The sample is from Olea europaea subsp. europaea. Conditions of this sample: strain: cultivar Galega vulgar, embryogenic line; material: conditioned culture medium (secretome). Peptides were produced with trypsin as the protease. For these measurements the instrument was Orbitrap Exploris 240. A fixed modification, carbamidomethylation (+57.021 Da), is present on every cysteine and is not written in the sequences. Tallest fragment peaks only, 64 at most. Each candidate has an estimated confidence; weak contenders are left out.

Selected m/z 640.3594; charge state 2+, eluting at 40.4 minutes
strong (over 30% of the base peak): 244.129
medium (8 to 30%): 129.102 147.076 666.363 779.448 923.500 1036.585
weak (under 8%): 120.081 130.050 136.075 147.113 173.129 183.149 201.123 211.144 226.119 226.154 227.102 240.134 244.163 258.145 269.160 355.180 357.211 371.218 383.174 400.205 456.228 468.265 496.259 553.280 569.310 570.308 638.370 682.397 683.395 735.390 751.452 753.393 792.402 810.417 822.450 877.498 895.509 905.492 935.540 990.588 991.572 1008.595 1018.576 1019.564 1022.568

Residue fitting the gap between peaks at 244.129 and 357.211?
Taking the difference yields 113.082, in agreement with leucine or isoleucine (L/I), residue mass 113.084.

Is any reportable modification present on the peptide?
Modifications to report: none.

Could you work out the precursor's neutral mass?
M = (m/z − 1.00728) × 2 = 1278.704 Da.

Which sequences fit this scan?
EKPPGMIGILPQ, secure

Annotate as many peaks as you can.
147.076 = y1+, 244.129 = y2+, 357.211 = y3+, 1022.568 = y10+, 258.145 = b2+, 753.393 = b7+, 810.417 = b8+, 923.500 = b9+, 1036.585 = b10+, 130.050 = y1-NH3+, 226.119 = y2-H2O+, 227.102 = y2-NH3+, 240.134 = b2-H2O+, 735.390 = b7-H2O+, 792.402 = b8-H2O+, 905.492 = b9-H2O+, 1018.576 = b10-H2O+, 1019.564 = b10-NH3+, 895.509 = a9+, 1008.595 = a10+, 183.149 = internal LP-CO, 211.144 = internal LP, 226.154 = internal KP, 383.174 = internal PPGM, 456.228 = internal PGMIG, 496.259 = internal PPGMI, 553.280 = internal PPGMIG, 569.310 = internal PGMIGI

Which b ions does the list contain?
b2, b7, b8, b9 and b10.

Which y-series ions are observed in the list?
y1, y2, y3 and y10.

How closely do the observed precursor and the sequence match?
The calculated m/z comes out at 640.3576, for an error of +2.9 ppm.

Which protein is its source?
Alpha-amylase (OLEA9_A096404, A0A8S0RI73), residues 290 to 301; number of other genes with the same peptide: 1.